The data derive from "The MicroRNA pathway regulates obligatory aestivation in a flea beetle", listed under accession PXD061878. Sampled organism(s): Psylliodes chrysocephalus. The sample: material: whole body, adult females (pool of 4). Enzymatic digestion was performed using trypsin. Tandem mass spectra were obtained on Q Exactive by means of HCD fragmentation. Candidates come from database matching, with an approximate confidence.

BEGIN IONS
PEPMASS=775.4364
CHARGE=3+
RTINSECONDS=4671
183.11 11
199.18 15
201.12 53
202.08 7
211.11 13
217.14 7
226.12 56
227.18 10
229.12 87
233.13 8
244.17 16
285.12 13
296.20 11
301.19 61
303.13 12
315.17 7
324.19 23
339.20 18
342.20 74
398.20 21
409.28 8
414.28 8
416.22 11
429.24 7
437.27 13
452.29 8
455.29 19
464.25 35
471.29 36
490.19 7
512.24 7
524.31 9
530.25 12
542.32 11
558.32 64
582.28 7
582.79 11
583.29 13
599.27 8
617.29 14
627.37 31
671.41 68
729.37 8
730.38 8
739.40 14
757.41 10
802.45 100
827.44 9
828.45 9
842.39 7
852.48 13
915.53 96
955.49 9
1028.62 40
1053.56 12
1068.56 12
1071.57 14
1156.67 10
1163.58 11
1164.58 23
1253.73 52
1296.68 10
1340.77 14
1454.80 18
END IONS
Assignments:
244.17,y2 +PK
301.19,y3 +G
471.29,y5 +GI
558.32,y6 +S
671.41,y7 +L
802.45,y8 +M
915.53,y9 +L
1028.62,y10 +I
1156.67,y11 +Q
1253.73,y12 +P
627.37,y12(2+)
1340.77,y13 +S
1454.80,y14 +N
229.12,b2 +EV
342.20,b3 +I
455.29,b4 +I
542.32,b5 +S
757.41,b8 +GGT
1071.57,b11 +INS
1296.68,b13 +PQ
211.11,b2-H2O
324.19,b3-H2O
437.27,b4-H2O
524.31,b5-H2O
739.40,b8-H2O
852.48,b9-H2O
1053.56,b11-H2O
201.12,a2
199.18,int II-CO
202.08,int NS
226.12,int PQ
227.18,int II
303.13,int SGGT
315.17,int INS
339.20,int PQI
416.22,int TINS
452.29,int PQIL
Peptide: EVIISGGTINSPQILMLSGIGPK
Est. probability: 99%
Modified residues: none | Elemental formula: C103H178N26O32S | Precursor mass error: +2.3 ppm | Explained intensity: 79% | Protein match: Glucose-methanol-choline oxidoreductase N-terminal domain-containing protein (PSYICH_LOCUS9199, A0A9P0CQW4) | Taxon: Psylliodes chrysocephalus